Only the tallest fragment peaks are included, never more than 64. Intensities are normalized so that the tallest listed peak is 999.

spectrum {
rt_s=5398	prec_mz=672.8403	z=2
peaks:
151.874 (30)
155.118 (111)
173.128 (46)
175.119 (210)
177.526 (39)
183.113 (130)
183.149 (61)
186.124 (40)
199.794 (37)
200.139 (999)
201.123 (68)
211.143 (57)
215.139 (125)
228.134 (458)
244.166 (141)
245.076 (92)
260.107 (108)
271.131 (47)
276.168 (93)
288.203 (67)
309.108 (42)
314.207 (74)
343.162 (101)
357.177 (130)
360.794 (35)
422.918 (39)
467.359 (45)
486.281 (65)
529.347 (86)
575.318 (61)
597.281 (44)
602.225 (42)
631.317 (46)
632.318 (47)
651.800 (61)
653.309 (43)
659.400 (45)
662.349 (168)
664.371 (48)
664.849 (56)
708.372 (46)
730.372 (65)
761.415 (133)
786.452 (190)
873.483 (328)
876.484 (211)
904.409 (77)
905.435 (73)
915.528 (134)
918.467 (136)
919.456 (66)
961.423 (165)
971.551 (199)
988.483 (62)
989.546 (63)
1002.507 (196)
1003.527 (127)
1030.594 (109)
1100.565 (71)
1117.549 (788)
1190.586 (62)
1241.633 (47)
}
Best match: NIDESGAEQILR
How sure: confident
Lower-ranked matches: nothing close
PTMs: none
Elemental formula: C55H93N17O22
Mass error: -1.5 ppm
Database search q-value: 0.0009
Precursor neutral mass: 1343.666 Da
Specificity: one end was not made by the enzyme
Labelled peaks: 175.12 y1, 200.14 a2, 228.13 b2, 245.08 DE internal, 288.20 y2, 343.16 b3, 529.35 y4, 786.45 y7, 873.48 y8, 1117.55 y10

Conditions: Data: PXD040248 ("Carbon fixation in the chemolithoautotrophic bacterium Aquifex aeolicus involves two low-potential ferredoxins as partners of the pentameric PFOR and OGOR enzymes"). This one is from Aquifex aeolicus. Conditions of this sample: strain: VF5; material: cells; medium: SME mineral medium with thiosulfate under H2/CO2; time: late exponential phase; extract: total protein extract (5% SDS), S-Trap digestion. The digest was prepared with trypsin. Instrument and fragmentation method: Q Exactive, HCD.